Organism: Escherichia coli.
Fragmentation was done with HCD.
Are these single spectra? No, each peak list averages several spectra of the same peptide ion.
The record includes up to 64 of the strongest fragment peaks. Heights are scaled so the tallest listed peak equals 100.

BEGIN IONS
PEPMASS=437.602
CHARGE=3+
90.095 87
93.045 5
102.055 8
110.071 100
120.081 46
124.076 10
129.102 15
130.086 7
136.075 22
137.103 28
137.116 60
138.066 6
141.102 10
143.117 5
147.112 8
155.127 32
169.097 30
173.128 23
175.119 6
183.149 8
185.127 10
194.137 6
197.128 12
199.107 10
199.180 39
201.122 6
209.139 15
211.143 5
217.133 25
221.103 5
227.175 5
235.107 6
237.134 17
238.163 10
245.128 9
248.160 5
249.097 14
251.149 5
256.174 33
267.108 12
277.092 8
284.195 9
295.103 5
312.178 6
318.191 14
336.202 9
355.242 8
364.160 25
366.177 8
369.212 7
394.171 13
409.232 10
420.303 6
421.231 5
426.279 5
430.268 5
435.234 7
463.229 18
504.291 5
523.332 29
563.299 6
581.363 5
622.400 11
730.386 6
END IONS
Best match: ILPEHVVPAVTK[Label:13C(6)15N(2)] 99%
Modifications: a heavy SILAC label on K12
Chemical formula: C55[13C]6H103N13[15N]2O16
Monoisotopic mass: 1309.7849 Da
Share of listed intensity explained: 41%
Organism: Escherichia coli
Fragment matches: 155.13 -> y1, 256.17 -> y2, 355.24 -> y3, 426.28 -> y4, 523.33 -> y5, 622.40 -> y6, 227.18 -> b2, 137.12 -> y1-H2O, 238.16 -> y2-H2O, 199.18 -> a2, 336.20 -> int HVV, 364.16 -> int PEH, 366.18 -> int EHV, 369.21 -> int PAVT, 463.23 -> int PEHV, 102.06 -> imm E, 110.07 -> imm H